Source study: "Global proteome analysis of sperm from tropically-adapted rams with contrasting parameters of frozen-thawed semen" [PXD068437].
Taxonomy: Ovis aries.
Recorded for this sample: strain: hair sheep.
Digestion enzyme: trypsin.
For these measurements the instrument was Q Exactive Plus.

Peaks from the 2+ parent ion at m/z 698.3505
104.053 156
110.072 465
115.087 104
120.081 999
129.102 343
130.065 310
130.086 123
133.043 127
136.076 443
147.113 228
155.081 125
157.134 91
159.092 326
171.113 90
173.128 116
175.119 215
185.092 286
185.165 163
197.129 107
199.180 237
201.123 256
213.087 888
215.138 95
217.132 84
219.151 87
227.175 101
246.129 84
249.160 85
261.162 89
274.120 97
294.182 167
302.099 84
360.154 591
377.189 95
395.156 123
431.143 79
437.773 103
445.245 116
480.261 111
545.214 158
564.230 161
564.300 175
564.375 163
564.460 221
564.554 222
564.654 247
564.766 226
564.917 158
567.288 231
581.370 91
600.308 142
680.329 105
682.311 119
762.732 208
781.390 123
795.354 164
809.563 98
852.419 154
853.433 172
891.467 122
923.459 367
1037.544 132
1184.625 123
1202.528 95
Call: PDFLAAVDSWFK (99%)
Modifications: none; Theoretical neutral mass: 1394.6871 Da; Matched intensity: 40%; Backbone bonds with an ion: 10 of 11; Precursor neutral mass: 1394.686 Da; Termini: one end was not made by the enzyme; Residues whose order the peaks leave open: P1-D2
Peak labels:
104.053 156 unassigned
110.072 465 unassigned
115.087 104 unassigned
120.081 999 Imm-F
129.102 343 y1-H2O
130.065 310 unassigned
130.086 123 y1-NH3
133.043 127 unassigned
136.076 443 unassigned
147.113 228 y1
155.081 125 unassigned
157.134 91 unassigned
159.092 326 Imm-W
171.113 90 unassigned
173.128 116 unassigned
175.119 215 unassigned
185.092 286 a2
185.165 163 unassigned
197.129 107 unassigned
199.180 237 unassigned
201.123 256 unassigned
213.087 888 b2
215.138 95 unassigned
217.132 84 unassigned
219.151 87 unassigned
227.175 101 unassigned
246.129 84 unassigned
249.160 85 unassigned
261.162 89 unassigned
274.120 97 unassigned
294.182 167 y2
302.099 84 unassigned
360.154 591 b3
377.189 95 unassigned
395.156 123 unassigned
431.143 79 unassigned
437.773 103 unassigned
445.245 116 unassigned
480.261 111 y3
545.214 158 unassigned
564.230 161 unassigned
564.300 175 unassigned
564.375 163 unassigned
564.460 221 unassigned
564.554 222 unassigned
564.654 247 unassigned
564.766 226 unassigned
564.917 158 unassigned
567.288 231 y4
581.370 91 unassigned
600.308 142 unassigned
680.329 105 unassigned
682.311 119 y5
762.732 208 unassigned
781.390 123 y6
795.354 164 unassigned
809.563 98 unassigned
852.419 154 y7
853.433 172 unassigned
891.467 122 unassigned
923.459 367 y8
1037.544 132 unassigned
1184.625 123 unassigned
1202.528 95 unassigned